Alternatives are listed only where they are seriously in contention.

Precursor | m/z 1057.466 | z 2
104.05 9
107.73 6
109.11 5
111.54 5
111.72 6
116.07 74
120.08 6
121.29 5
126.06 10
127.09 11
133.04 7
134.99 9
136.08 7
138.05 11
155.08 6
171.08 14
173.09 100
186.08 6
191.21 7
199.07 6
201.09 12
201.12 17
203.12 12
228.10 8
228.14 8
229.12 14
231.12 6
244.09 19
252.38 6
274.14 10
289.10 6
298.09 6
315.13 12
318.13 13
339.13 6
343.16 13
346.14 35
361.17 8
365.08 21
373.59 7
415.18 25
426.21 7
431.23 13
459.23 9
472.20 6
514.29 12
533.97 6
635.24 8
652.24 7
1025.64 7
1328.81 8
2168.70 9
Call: MVDINSELASSYNEAESTGP (90%)
Mods: none
Monoisotopic mass: 2112.9157 Da
Bond coverage: 7 of 19
Protein: C4b-binding protein alpha chain isoform X2 (LOC106612146, A0A1S3SW38)
Taxon: Salmo salar
Residues whose order the peaks leave open: M1-V2, N5-E16
Peak identities:
104.05 9 imm(M)
107.73 6 unknown
109.11 5 unknown
111.54 5 unknown
111.72 6 unknown
116.07 74 y1
120.08 6 unknown
121.29 5 unknown
126.06 10 unknown
127.09 11 unknown
133.04 7 unknown
134.99 9 unknown
136.08 7 imm(Y)
138.05 11 unknown
155.08 6 y2-H2O
171.08 14 unknown
173.09 100 y2
186.08 6 unknown
191.21 7 unknown
199.07 6 unknown
201.09 12 internal EA
201.12 17 internal DI-CO
203.12 12 a2
228.10 8 unknown
228.14 8 internal IN
229.12 14 internal DI
231.12 6 b2
244.09 19 internal NE
252.38 6 unknown
274.14 10 y3
289.10 6 unknown
298.09 6 unknown
315.13 12 internal NEA
318.13 13 internal EST
339.13 6 unknown
343.16 13 y4-H2O
346.14 35 b3
361.17 8 y4
365.08 21 unknown
373.59 7 unknown
415.18 25 unknown
426.21 7 unknown
431.23 13 a4
459.23 9 b4
472.20 6 y5-H2O
514.29 12 unknown
533.97 6 unknown
635.24 8 unknown
652.24 7 unknown
1025.64 7 unknown
1328.81 8 unknown
2168.70 9 unknown

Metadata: Sample origin: Salmo salar. The proteins underwent trypsin digestion. Tandem mass spectra were obtained on Q Exactive by means of HCD fragmentation.